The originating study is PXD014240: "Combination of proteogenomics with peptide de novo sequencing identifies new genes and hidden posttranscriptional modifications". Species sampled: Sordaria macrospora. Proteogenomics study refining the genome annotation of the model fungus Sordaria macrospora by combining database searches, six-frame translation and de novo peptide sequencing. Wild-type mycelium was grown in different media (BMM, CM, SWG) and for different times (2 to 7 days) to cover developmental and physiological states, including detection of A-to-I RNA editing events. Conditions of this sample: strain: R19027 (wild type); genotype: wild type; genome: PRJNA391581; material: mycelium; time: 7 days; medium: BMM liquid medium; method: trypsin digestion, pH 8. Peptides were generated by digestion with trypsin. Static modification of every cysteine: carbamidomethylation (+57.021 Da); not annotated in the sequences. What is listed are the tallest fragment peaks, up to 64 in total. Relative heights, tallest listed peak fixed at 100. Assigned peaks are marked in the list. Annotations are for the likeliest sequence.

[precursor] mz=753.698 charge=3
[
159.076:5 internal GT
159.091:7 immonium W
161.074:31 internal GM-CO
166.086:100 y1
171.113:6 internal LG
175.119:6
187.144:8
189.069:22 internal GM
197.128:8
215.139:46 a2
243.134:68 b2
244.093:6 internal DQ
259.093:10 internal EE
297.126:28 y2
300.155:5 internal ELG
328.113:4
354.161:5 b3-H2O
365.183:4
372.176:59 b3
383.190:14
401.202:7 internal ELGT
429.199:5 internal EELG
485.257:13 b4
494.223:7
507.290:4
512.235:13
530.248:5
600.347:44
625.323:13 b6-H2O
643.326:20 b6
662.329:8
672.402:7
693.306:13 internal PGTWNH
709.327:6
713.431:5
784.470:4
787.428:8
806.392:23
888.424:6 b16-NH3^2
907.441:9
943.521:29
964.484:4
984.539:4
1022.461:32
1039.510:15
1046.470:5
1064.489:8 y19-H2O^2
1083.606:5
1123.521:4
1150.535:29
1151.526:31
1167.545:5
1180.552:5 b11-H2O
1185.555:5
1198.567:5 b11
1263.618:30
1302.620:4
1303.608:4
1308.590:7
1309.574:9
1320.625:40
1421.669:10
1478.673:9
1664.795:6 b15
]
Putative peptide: LEELGTPGTWNHITDQIGMF
Reliability: 0.90
Next best: none
Formula: C101H151N25O32S
Calculated monoisotopic mass: 2258.0678 Da
Explained intensity: 51%
Cleavages seen: 8 of 19
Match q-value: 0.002
Taxon: Sordaria macrospora